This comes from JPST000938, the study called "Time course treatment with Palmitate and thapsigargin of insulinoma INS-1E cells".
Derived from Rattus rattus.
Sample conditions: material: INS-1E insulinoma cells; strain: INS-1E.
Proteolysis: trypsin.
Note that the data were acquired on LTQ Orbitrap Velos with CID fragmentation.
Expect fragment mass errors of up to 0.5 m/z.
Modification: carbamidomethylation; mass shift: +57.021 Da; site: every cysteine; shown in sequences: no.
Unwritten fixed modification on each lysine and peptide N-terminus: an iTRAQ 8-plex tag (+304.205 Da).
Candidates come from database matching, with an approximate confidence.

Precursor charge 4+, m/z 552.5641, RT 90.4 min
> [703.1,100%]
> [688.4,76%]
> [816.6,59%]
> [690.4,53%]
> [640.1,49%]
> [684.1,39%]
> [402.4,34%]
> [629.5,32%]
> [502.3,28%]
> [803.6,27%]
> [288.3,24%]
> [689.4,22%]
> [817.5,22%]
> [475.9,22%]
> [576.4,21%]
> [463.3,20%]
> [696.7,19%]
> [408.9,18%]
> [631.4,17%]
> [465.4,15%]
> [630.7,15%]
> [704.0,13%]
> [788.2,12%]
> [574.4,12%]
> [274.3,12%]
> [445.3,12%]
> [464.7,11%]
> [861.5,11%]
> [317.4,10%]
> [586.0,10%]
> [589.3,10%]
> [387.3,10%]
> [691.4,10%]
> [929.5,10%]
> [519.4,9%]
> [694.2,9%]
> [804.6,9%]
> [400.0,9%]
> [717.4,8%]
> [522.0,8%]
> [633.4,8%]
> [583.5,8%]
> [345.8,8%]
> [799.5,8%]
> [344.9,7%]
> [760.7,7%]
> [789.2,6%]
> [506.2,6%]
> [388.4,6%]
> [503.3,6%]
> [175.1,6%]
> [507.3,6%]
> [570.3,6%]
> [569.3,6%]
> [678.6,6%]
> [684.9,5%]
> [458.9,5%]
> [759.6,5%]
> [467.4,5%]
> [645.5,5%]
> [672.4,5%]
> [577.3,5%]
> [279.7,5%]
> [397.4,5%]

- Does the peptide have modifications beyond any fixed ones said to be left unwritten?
  No, none to report.

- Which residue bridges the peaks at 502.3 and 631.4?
  Gap 129.1: glutamate (E), residue mass 129.0.

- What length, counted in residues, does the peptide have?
  The peptide is 18 residues long.

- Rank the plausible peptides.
  - GTLGGLFSQILQGEDIVR, probability 99%

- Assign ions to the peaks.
  175.1 [y1+], 274.3 [y2+], 387.3 [y3+], 502.3 [y4+], 631.4 [y5+], 688.4 [y6+], 344.9 [y6++], 408.9 [y7++], 929.5 [y8+], 465.4 [y8++], 522.0 [y9++], 586.0 [y10++], 629.5 [y11++], 703.1 [y12++], 759.6 [y13++], 788.2 [y14++], 463.3 [b2+], 576.4 [b3+], 633.4 [b4+], 690.4 [b5+], 803.6 [b6+], 402.4 [b6++], 583.5 [b9++], 640.1 [b10++], 696.7 [b11++], 760.7 [b12++], 799.5 [y7-NH3+], 445.3 [b2-H2O+], 672.4 [b5-H2O+], 574.4 [b9-H2O++], 816.6 [y15++ or y7+], 503.3 [y4+ M+1], 577.3 [b3+ M+1], 689.4 [y6+ M+1], 691.4 [b5+ M+1], 804.6 [b6+ M+1]